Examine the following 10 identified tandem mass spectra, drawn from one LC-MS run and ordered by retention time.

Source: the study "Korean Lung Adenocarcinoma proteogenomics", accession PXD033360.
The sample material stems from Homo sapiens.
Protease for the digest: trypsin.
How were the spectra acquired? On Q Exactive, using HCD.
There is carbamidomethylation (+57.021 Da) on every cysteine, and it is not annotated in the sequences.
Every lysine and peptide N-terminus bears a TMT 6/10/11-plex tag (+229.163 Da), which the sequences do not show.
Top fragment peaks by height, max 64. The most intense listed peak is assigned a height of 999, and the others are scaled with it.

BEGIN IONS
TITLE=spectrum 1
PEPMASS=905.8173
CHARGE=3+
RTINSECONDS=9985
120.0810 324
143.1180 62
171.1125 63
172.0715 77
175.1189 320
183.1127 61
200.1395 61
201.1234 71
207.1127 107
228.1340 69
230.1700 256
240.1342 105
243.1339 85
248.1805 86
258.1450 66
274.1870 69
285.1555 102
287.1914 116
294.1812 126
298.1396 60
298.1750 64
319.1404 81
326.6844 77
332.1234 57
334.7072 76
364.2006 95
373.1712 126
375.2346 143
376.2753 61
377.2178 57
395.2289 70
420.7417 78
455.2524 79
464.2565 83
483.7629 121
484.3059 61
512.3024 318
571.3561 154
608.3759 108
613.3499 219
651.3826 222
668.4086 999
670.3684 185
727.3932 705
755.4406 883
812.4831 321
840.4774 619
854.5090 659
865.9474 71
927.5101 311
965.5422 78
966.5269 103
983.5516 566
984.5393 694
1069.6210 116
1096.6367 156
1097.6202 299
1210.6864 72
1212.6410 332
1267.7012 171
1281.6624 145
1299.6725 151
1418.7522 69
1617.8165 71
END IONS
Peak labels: 175.1189 (y(1)); 274.1870 (y(2)); 375.2346 (y(3)); 571.3561 (y(5)); 668.4086 (y(6)); 334.7072 (y(6)(2+)); 755.4406 (y(7)); 854.5090 (y(8)); 983.5516 (y(9)); 1096.6367 (y(10)); 1210.6864 (y(11)); 1267.7012 (y(12)); 287.1914 (b(1)); 512.3024 (b(3)); 613.3499 (b(4)); 670.3684 (b(5)); 727.3932 (b(6)); 840.4774 (b(7)); 927.5101 (b(8)); 984.5393 (b(9)); 1097.6202 (b(10)); 1212.6410 (b(11)); 1299.6725 (b(12)); 1617.8165 (b(15)); 651.3826 (y(6)-NH3); 965.5422 (y(9)-H2O); 483.7629 (y(9)-NH3(2+)); 966.5269 (b(9)-H2O); 1281.6624 (b(12)-H2O); 484.3059 (a(3)); 812.4831 (a(7)); 1069.6210 (a(10)); 143.1180 (internal GI-CO); 171.1125 (internal GI); 172.0715 (internal GN); 183.1127 (internal IS-H2O); 200.1395 (internal NL-CO); 201.1234 (internal IS); 228.1340 (internal NL); 240.1342 (internal GIS-H2O); 243.1339 (internal LE); 258.1450 (internal GIS); 285.1555 (internal GNL); 294.1812 (internal PPV); 298.1750 (internal PVT); 319.1404 (internal FGN); 373.1712 (internal SGLD); 395.2289 (internal PPVT); 120.0810 (immonium F); 230.1700 (tag ion)
Leading candidate: GPQTGGISGLDSFGNLEVSPPVTVR at M+2
Posterior probability: 0.99
Close rivals: nothing close
Elemental formula: C116[13C]4H194N31[15N]O39
Cleavages seen: 22 of 24
Source protein: Protein-arginine deiminase type-4 (PADI4, Q9UM07)

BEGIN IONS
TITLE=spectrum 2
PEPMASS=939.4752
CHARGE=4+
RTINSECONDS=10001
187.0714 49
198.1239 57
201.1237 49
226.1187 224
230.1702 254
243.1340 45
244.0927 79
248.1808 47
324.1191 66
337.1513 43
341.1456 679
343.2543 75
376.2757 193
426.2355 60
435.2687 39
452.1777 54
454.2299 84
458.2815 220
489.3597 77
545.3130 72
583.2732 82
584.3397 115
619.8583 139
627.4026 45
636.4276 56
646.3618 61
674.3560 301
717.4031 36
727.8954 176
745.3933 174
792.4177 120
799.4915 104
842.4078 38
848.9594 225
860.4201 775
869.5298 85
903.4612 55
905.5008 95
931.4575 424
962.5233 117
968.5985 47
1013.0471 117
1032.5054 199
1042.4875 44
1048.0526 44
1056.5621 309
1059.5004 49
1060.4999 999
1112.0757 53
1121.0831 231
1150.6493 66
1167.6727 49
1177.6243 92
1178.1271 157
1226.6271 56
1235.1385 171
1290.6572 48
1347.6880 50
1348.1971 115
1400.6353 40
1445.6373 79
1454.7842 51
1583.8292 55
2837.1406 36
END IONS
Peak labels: 376.2757 (y(1)); 489.3597 (y(2)); 636.4276 (y(3)); 799.4915 (y(4)); 1167.6727 (y(7)); 584.3397 (y(7)(2+)); 619.8583 (y(8)(2+)); 1454.7842 (y(10)); 727.8954 (y(10)(2+)); 1583.8292 (y(11)); 792.4177 (y(11)(2+)); 848.9594 (y(12)(2+)); 905.5008 (y(13)(2+)); 962.5233 (y(14)(2+)); 1013.0471 (y(15)(2+)); 1056.5621 (y(16)(2+)); 1121.0831 (y(17)(2+)); 1177.6243 (y(18)(2+)); 1235.1385 (y(19)(2+)); 1347.6880 (y(21)(2+)); 343.2543 (b(1)); 458.2815 (b(2)); 545.3130 (b(3)); 674.3560 (b(4)); 745.3933 (b(5)); 860.4201 (b(6)); 931.4575 (b(7)); 1060.4999 (b(8)); 1400.6353 (b(11)); 1150.6493 (y(7)-NH3); 1048.0526 (y(16)-NH3(2+)); 1112.0757 (y(17)-H2O(2+)); 1226.6271 (y(19)-NH3(2+)); 1290.6572 (y(20)-NH3(2+)); 842.4078 (b(6)-H2O); 1042.4875 (b(8)-H2O); 646.3618 (a(4)); 717.4031 (a(5)); 903.4612 (a(7)); 1032.5054 (a(8)); 187.0714 (internal AD); 198.1239 (internal PQ-CO); 226.1187 (internal PQ); 243.1340 (internal LE); 244.0927 (internal QD); 341.1456 (internal PQD); 454.2299 (internal PQDL); 583.2732 (internal PQDLE); 230.1702 (tag ion); 1178.1271 (y(18)(2+) M+1); 1348.1971 (y(21)(2+) M+1)
Leading candidate: LDSEADAEPQDLESTNLLESEAPRDYFLK at M+1
Posterior probability: 0.99
Close rivals: nothing close
Elemental formula: C158[13C]8H259N37[15N]2O59
Cleavages seen: 24 of 28
Source protein: E3 ubiquitin-protein ligase TRIM47 (TRIM47, Q96LD4)

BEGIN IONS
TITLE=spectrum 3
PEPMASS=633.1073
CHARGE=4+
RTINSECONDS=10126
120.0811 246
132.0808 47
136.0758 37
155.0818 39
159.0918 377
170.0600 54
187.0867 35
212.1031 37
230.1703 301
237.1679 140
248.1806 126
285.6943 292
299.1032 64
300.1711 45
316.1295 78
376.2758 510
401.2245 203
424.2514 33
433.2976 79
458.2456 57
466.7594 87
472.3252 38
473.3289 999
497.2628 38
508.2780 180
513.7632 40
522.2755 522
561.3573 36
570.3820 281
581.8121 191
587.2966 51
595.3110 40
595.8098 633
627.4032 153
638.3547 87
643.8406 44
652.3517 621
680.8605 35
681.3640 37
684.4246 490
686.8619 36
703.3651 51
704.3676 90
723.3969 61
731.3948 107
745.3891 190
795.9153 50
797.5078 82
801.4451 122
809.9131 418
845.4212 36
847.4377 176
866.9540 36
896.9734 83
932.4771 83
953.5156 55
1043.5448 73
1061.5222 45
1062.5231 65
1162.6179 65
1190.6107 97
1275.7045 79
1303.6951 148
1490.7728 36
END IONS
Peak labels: 376.2758 (y(1)); 473.3289 (y(2)); 237.1679 (y(2)(2+)); 570.3820 (y(3)); 285.6943 (y(3)(2+)); 627.4032 (y(4)); 684.4246 (y(5)); 797.5078 (y(6)); 801.4451 (b(5)); 401.2245 (b(5)(2+)); 458.2456 (b(6)(2+)); 1043.5448 (b(7)); 522.2755 (b(7)(2+)); 1190.6107 (b(8)); 595.8098 (b(8)(2+)); 1303.6951 (b(9)); 652.3517 (b(9)(2+)); 745.3891 (b(10)(2+)); 809.9131 (b(11)(2+)); 513.7632 (b(7)-NH3(2+)); 587.2966 (b(8)-NH3(2+)); 643.8406 (b(9)-NH3(2+)); 1162.6179 (a(8)); 1275.7045 (a(9)); 155.0818 (internal GP); 212.1031 (internal GGP); 300.1711 (internal LW); 316.1295 (internal WE); 120.0811 (immonium F); 159.0918 (immonium W); 230.1703 (tag ion)
Leading candidate: RVSNDNQFLWELIGGPPK at M+1
Posterior probability: 0.99
Close rivals: nothing close
Elemental formula: C110[13C]8H184N28[15N]2O31
Cleavages seen: 13 of 17
Source protein: Thrombospondin-2 (THBS2, P35442)

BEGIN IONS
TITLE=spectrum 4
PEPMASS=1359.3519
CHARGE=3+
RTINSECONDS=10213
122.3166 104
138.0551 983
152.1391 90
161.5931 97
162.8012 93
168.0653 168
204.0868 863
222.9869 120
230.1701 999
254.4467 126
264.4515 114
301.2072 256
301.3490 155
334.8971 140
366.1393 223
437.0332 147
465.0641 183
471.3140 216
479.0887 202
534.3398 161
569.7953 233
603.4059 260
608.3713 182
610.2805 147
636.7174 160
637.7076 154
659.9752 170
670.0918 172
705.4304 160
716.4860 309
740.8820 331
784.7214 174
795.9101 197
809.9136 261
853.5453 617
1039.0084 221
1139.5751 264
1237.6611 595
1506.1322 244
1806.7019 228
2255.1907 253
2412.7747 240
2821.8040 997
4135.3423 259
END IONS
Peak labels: 603.4059 (y(3)); 716.4860 (y(4)); 853.5453 (y(5)); 301.2072 (b(1)); 471.3140 (b(3)); 608.3713 (b(4)); 569.7953 (b(8)(2+)); 1237.6611 (b(9)); 740.8820 (b(11)(2+)); 230.1701 (tag ion)
Leading candidate: ALGHCLQEVWGHVGADDLCQECEDIVHILNK at M+2
Posterior probability: 0.85
Close rivals: nothing close
Elemental formula: C170[13C]8H279N47[15N]2O54S3
Cleavages seen: 9 of 30
Source protein: Pulmonary surfactant-associated protein B (SFTPB, P07988)

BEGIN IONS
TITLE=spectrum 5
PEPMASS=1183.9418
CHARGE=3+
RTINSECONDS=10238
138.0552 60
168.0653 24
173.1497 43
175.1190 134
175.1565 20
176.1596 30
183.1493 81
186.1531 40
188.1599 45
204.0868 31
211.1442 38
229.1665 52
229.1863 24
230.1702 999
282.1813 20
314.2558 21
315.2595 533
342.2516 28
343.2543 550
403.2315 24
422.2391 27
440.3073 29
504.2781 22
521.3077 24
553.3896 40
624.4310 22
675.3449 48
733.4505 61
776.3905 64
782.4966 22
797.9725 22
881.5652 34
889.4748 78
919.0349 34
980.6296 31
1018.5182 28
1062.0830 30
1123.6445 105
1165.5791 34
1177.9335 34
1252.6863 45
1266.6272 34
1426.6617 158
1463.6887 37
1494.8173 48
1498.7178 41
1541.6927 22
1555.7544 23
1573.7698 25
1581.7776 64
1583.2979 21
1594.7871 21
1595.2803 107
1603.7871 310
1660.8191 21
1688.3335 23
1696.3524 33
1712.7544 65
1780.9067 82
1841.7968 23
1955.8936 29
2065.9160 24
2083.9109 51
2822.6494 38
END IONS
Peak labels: 175.1190 (y(1)); 403.2315 (y(3)); 504.2781 (y(4)); 675.3449 (y(6)); 776.3905 (y(7)); 889.4748 (y(8)); 1018.5182 (y(9)); 1165.5791 (y(10)); 1266.6272 (y(11)); 1426.6617 (y(12)); 1541.6927 (y(13)); 1712.7544 (y(15)); 1841.7968 (y(16)); 2083.9109 (y(18)); 1498.7178 (y(27)(2+)); 1603.7871 (y(29)(2+)); 343.2543 (b(1)); 440.3073 (b(2)); 553.3896 (b(3)); 624.4310 (b(4)); 782.4966 (b(6)); 881.5652 (b(7)); 980.6296 (b(8)); 733.4505 (b(12)(2+)); 797.9725 (b(13)(2+)); 919.0349 (b(15)(2+)); 1062.0830 (b(18)(2+)); 2065.9160 (y(18)-H2O); 1594.7871 (y(29)-H2O(2+)); 1595.2803 (y(29)-NH3(2+)); 315.2595 (a(1)); 1177.9335 (prec-NH3(3+)); 183.1493 (internal PI-CO); 211.1442 (internal PI); 282.1813 (internal PIA); 230.1702 (tag ion)
Leading candidate: IPIAGTVVTRLDEIEGNDCTFEITGNTVER at M+1
Posterior probability: 0.99
Close rivals: nothing close
Elemental formula: C149[13C]4H251N40[15N]O53S
Cleavages seen: 22 of 29
Source protein: Rho guanine nucleotide exchange factor 6 (ARHGEF6, Q15052)

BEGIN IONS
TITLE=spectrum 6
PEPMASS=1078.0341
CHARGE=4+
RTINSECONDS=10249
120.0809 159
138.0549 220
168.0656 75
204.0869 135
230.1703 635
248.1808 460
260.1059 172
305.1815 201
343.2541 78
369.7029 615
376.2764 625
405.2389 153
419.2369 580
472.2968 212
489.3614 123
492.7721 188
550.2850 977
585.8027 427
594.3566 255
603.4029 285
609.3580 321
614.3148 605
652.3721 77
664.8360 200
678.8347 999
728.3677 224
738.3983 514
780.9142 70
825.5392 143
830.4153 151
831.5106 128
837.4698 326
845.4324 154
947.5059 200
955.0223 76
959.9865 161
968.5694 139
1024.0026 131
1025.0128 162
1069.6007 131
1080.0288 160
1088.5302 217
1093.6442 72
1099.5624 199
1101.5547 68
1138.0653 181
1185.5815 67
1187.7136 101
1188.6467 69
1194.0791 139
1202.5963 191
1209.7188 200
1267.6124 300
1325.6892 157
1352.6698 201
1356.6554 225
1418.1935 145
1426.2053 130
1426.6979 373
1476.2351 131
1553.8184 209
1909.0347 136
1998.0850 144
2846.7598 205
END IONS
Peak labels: 376.2764 (y(1)); 1187.7136 (y(8)); 594.3566 (y(8)(2+)); 780.9142 (y(11)(2+)); 845.4324 (y(12)(2+)); 1024.0026 (y(15)(2+)); 1088.5302 (y(16)(2+)); 1138.0653 (y(17)(2+)); 1267.6124 (y(19)(2+)); 1352.6698 (y(21)(2+)); 1426.2053 (y(22)(2+)); 343.2541 (b(1)); 472.2968 (b(2)); 609.3580 (b(3)); 305.1815 (b(3)(2+)); 738.3983 (b(4)); 369.7029 (b(4)(2+)); 837.4698 (b(5)); 419.2369 (b(5)(2+)); 492.7721 (b(6)(2+)); 1099.5624 (b(7)); 550.2850 (b(7)(2+)); 585.8027 (b(8)(2+)); 614.3148 (b(9)(2+)); 1356.6554 (b(10)); 678.8347 (b(10)(2+)); 728.3677 (b(11)(2+)); 830.4153 (b(13)(2+)); 1080.0288 (y(16)-NH3(2+)); 260.1059 (internal MQ); 120.0809 (immonium F); 230.1703 (tag ion); 1426.6979 (y(22)(2+) M+1)
Leading candidate: LEHEVFDAGEVFGIMQVEEVEEEEDEAAREVRK at M+3
Posterior probability: 0.90
Close rivals: LEHEVFDAGEVFGIMQ(+0.98)VEEVEEEEDEAAREVRK at M+2 0.10
Either deamidation, or the instrument picked a heavier isotope.
Elemental formula: C181[13C]8H295N45[15N]2O65S
Cleavages seen: 21 of 32
Source protein: Tubulin--tyrosine ligase-like protein 12 (TTLL12, Q14166)

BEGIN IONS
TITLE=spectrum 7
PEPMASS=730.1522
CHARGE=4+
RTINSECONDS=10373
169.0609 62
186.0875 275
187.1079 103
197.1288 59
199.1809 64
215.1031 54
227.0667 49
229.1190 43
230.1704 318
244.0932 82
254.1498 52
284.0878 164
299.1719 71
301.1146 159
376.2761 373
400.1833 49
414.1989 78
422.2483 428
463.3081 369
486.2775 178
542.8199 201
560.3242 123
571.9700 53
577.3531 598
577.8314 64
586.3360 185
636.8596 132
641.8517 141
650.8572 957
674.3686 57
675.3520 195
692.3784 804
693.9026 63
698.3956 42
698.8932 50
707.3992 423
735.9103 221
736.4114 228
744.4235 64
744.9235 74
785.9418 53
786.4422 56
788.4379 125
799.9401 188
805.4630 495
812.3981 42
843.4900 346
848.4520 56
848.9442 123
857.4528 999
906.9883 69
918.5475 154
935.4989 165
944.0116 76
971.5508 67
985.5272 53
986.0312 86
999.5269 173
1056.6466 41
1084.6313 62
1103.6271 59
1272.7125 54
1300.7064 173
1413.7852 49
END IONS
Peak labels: 376.2761 (y(1)); 463.3081 (y(2)); 577.3531 (y(3)); 692.3784 (y(4)); 805.4630 (y(5)); 918.5475 (y(6)); 1103.6271 (y(8)); 843.4900 (b(5)); 422.2483 (b(5)(2+)); 971.5508 (b(6)); 486.2775 (b(6)(2+)); 1084.6313 (b(7)); 542.8199 (b(7)(2+)); 586.3360 (b(8)(2+)); 1300.7064 (b(9)); 650.8572 (b(9)(2+)); 1413.7852 (b(10)); 707.3992 (b(10)(2+)); 735.9103 (b(11)(2+)); 799.9401 (b(12)(2+)); 857.4528 (b(13)(2+)); 906.9883 (b(14)(2+)); 935.4989 (b(15)(2+)); 999.5269 (b(16)(2+)); 560.3242 (y(3)-NH3); 674.3686 (y(4)-H2O); 675.3520 (y(4)-NH3); 788.4379 (y(5)-NH3); 641.8517 (b(9)-H2O(2+)); 698.3956 (b(10)-H2O(2+)); 848.4520 (b(13)-H2O(2+)); 848.9442 (b(13)-NH3(2+)); 1272.7125 (a(9)); 186.0875 (internal GQ); 187.1079 (internal DV-CO); 215.1031 (internal DV); 229.1190 (internal LD); 244.0932 (internal DQ); 299.1719 (internal IGQ); 301.1146 (internal GQD); 400.1833 (internal GQDV); 414.1989 (internal IGQD); 230.1704 (tag ion); 698.8932 (b(10)-H2O(2+) M+1); 736.4114 (b(11)(2+) M+1)
Leading candidate: RQTLDQLSEIGQDVGQLLDNSK at M+2
Posterior probability: 0.99
Close rivals: nothing close
Elemental formula: C118[13C]8H213N33[15N]2O43
Cleavages seen: 17 of 21
Source protein: Utrophin (UTRN, P46939)

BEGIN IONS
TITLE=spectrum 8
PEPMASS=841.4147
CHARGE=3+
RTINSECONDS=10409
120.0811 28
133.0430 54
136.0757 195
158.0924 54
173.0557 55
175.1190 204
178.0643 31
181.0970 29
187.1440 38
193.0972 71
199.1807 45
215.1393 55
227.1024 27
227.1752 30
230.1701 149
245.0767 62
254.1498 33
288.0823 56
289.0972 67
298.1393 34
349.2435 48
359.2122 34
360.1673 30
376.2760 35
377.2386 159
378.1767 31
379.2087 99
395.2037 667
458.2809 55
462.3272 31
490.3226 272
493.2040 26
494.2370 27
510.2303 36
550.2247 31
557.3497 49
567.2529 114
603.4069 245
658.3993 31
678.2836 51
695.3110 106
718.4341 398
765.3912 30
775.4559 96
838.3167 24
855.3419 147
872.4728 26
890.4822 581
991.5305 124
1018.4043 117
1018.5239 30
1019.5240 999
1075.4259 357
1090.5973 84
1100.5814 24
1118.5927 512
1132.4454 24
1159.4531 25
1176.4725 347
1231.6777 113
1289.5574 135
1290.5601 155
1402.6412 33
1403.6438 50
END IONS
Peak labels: 175.1190 (y(1)); 395.2037 (y(3)); 510.2303 (y(4)); 567.2529 (y(5)); 695.3110 (y(6)); 855.3419 (y(7)); 1018.4043 (y(8)); 1075.4259 (y(9)); 1176.4725 (y(10)); 1289.5574 (y(11)); 1402.6412 (y(12)); 377.2386 (b(1)); 490.3226 (b(2)); 603.4069 (b(3)); 718.4341 (b(4)); 775.4559 (b(5)); 890.4822 (b(6)); 1019.5240 (b(7)); 1118.5927 (b(8)); 1231.6777 (b(9)); 158.0924 (y(1)-NH3); 378.1767 (y(3)-NH3); 493.2040 (y(4)-NH3); 550.2247 (y(5)-NH3); 678.2836 (y(6)-NH3); 838.3167 (y(7)-NH3); 1159.4531 (y(10)-NH3); 872.4728 (b(6)-H2O); 1100.5814 (b(8)-H2O); 349.2435 (a(1)); 462.3272 (a(2)); 991.5305 (a(7)); 1090.5973 (a(8)); 173.0557 (internal DG); 187.1440 (internal IT-CO); 199.1807 (internal LL-CO); 215.1393 (internal IT); 227.1752 (internal LL); 245.0767 (internal DE); 288.0823 (internal DGD); 289.0972 (internal CQ); 120.0811 (immonium F); 133.0430 (immonium C(cam)); 136.0757 (immonium Y); 230.1701 (tag ion); 1290.5601 (y(11) M+1); 1403.6438 (y(12) M+1)
Leading candidate: FLLDGDEVIITGYCQGDGYR at M+2
Posterior probability: 0.99
Close rivals: nothing close
Elemental formula: C109[13C]4H171N26[15N]O36S
Cleavages seen: 18 of 19
Source protein: Fumarylacetoacetase (FAH, P16930)

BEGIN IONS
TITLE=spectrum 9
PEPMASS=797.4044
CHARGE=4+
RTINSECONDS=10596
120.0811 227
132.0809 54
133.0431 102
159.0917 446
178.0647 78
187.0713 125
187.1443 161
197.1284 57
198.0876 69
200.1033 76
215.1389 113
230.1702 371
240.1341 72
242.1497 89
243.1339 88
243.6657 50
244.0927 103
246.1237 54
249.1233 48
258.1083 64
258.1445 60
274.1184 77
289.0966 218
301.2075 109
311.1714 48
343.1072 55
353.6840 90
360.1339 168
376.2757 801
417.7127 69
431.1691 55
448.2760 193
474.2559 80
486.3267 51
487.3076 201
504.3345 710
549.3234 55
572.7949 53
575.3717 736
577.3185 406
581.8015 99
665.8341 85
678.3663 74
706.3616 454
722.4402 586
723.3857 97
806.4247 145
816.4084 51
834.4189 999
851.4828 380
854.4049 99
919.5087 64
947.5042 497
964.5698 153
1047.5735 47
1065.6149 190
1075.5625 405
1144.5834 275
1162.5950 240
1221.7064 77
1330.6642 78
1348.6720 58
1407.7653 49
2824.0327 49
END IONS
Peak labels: 376.2757 (y(1)); 504.3345 (y(2)); 575.3717 (y(3)); 722.4402 (y(4)); 851.4828 (y(5)); 964.5698 (y(6)); 1065.6149 (y(7)); 1221.7064 (y(9)); 1407.7653 (y(11)); 301.2075 (b(1)); 448.2760 (b(2)); 577.3185 (b(3)); 706.3616 (b(4)); 834.4189 (b(5)); 947.5042 (b(6)); 1075.5625 (b(7)); 1162.5950 (b(8)); 1348.6720 (b(9)); 486.3267 (y(2)-H2O); 487.3076 (y(2)-NH3); 816.4084 (b(5)-H2O); 1144.5834 (b(8)-H2O); 1330.6642 (b(9)-H2O); 549.3234 (a(3)); 678.3663 (a(4)); 806.4247 (a(5)); 919.5087 (a(6)); 1047.5735 (a(7)); 187.0713 (internal GE); 187.1443 (internal TL-CO); 197.1284 (internal TL-H2O); 200.1033 (internal QA); 215.1389 (internal TL); 240.1341 (internal GVT-H2O); 242.1497 (internal QL); 243.1339 (internal LE); 244.0927 (internal GEG); 246.1237 (internal SW-CO); 258.1083 (internal EQ); 258.1445 (internal GVT); 274.1184 (internal SW); 289.0966 (internal CQ); 360.1339 (internal CQA); 431.1691 (internal CQAA); 120.0811 (immonium F); 133.0431 (immonium C(cam)); 159.0917 (immonium W); 230.1702 (tag ion)
Leading candidate: AFEEQLQSWCQAAGEGVTLEFAQK at M+1
Posterior probability: 0.99
Close rivals: nothing close
Elemental formula: C136[13C]8H219N33[15N]2O44S
Cleavages seen: 18 of 23
Source protein: Aminoacylase-1 (ACY1, Q03154)

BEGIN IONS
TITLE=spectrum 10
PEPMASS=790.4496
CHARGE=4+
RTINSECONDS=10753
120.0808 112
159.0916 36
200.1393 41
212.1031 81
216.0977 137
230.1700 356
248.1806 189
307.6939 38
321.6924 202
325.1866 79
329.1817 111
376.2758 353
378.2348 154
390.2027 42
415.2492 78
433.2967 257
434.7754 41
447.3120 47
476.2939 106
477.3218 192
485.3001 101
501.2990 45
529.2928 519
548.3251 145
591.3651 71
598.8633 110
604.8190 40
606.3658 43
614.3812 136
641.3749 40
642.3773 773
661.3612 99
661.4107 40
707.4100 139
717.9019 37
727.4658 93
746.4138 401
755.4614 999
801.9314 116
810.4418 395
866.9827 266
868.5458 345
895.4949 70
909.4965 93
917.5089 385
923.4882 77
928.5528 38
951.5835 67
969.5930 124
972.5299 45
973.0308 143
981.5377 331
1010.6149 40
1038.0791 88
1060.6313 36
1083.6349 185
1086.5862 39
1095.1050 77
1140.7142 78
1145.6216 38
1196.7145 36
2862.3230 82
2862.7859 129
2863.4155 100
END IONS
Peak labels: 376.2758 (y(1)); 477.3218 (y(2)); 606.3658 (y(3)); 707.4100 (y(4)); 923.4882 (y(6)); 604.8190 (y(8)(2+)); 661.3612 (y(9)(2+)); 717.9019 (y(10)(2+)); 746.4138 (y(11)(2+)); 810.4418 (y(12)(2+)); 866.9827 (y(13)(2+)); 917.5089 (y(14)(2+)); 981.5377 (y(15)(2+)); 1038.0791 (y(16)(2+)); 1095.1050 (y(17)(2+)); 1145.6216 (y(18)(2+)); 415.2492 (b(2)); 529.2928 (b(3)); 642.3773 (b(4)); 755.4614 (b(5)); 868.5458 (b(6)); 969.5930 (b(7)); 1083.6349 (b(8)); 1196.7145 (b(9)); 801.9314 (y(12)-NH3(2+)); 972.5299 (y(15)-H2O(2+)); 973.0308 (y(15)-NH3(2+)); 1086.5862 (y(17)-NH3(2+)); 951.5835 (b(7)-H2O); 501.2990 (a(3)); 614.3812 (a(4)); 727.4658 (a(5)); 216.0977 (internal TN); 329.1817 (internal LTN); 230.1700 (tag ion)
Leading candidate: GQNLLLTNLQTIQGILERSETETK at M+1
Posterior probability: 0.99
Close rivals: nothing close
Elemental formula: C131[13C]8H239N35[15N]2O45
Cleavages seen: 20 of 23
Source protein: Nucleoprotein TPR (TPR, P12270)